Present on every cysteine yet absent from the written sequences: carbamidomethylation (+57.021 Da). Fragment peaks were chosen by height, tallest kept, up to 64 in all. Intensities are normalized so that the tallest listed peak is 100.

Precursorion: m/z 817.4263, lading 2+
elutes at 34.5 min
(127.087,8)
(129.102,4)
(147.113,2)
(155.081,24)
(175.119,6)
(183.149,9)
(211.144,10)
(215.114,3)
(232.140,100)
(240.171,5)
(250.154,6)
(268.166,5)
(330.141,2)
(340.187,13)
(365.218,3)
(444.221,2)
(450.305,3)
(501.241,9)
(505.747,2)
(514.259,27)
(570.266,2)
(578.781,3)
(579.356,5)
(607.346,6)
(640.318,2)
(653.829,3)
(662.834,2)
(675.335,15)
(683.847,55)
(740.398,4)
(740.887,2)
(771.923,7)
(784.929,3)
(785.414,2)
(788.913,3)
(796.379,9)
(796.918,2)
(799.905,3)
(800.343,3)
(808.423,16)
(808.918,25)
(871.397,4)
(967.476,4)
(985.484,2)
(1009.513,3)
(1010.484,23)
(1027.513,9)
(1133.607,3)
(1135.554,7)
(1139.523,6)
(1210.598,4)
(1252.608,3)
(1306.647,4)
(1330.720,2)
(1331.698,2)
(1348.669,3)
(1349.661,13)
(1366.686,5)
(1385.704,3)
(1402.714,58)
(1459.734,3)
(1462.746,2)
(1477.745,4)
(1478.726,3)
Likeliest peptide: GPLPLEPICRGPDGR - 99%
Mods: only the fixed ones
Precursor mass error: -1.6 ppm
Share of listed intensity explained: 85%
Backbone bonds with an ion: 10 of 14
Precursor neutral mass: 1632.838 Da
Order not shown by the fragments: P7-R10, P12-D13
Peak assignments:
175.119,y1
232.140,y2
444.221,y4
501.241,y5
1027.513,y9
514.259,y9 2+
578.781,y10 2+
1366.686,y12
683.847,y12 2+
740.398,y13 2+
788.913,y14 2+
155.081,b2
268.166,b3
365.218,b4
607.346,b6
1133.607,b10
1402.714,b13
1459.734,b14
215.114,y2-NH3
330.141,y3-NH3
640.318,y6-NH3
800.343,y7-NH3
1010.484,y9-NH3
505.747,y9-NH3 2+
1139.523,y10-NH3
570.266,y10-NH3 2+
1252.608,y11-NH3
1348.669,y12-H2O
1349.661,y12-NH3
675.335,y12-NH3 2+
1462.746,y13-NH3
250.154,b3-H2O
127.087,a2
240.171,a3
808.423,precursor-H2O 2+
808.918,precursor-NH3 2+
183.149,int. PL-CO
211.144,int. PL
340.187,int. PLE

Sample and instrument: Sample conditions: run type: standard. Method used for fragmentation: HCD. Source: synthetic peptides.